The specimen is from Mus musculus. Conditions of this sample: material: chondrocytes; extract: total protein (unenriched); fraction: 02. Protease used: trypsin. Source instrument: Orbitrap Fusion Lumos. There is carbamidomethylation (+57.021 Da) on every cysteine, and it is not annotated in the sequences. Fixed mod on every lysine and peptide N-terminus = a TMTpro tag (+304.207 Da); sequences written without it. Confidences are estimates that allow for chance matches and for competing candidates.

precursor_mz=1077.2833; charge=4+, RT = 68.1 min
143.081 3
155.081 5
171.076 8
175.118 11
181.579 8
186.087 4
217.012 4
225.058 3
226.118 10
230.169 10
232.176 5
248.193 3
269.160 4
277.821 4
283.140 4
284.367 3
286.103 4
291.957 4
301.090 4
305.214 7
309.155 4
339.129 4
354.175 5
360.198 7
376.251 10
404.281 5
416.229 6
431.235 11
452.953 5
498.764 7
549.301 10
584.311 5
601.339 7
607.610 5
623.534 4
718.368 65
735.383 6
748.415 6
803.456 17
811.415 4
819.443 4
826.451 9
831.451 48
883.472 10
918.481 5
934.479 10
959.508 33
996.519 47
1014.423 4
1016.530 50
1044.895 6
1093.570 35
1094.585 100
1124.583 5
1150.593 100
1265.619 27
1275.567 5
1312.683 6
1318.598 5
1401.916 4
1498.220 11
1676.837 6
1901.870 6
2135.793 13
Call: AGDP(ox)GLQGPAGAP(ox)GEKGEP(ox)GDDGPSGLDGPP(ox)GPQGLAGQR
How sure: doubtful, 35%
Runners-up: none
Ions assigned: 175.118 y1 +R; 360.198 y3 +GQ; 431.235 y4 +A; 601.339 y6 +GL; 826.451 y8 +PQ; 883.472 y9 +G; 996.519 y10 +P(ox); 498.764 y10²⁺; 1093.570 y11 +P; 1150.593 y12 +G; 1265.619 y13 +D; 1676.837 y18; 376.251 b1 +A; 718.368 b5; 831.451 b6 +L; 959.508 b7 +Q; 1016.530 b8 +G; 1312.683 b12; 584.311 y6-NH3; 803.456 a6; 143.081 P(ox)G-CO internal; 155.081 GP internal; 171.076 P(ox)G internal; 186.087 QG internal; 226.118 PQ internal; 283.140 QGP internal; 286.103 GDP(ox) internal; 354.175 QGPA internal; 748.415 EKGE internal; 918.481 P(ox)GEKGE internal; 305.214 intact tag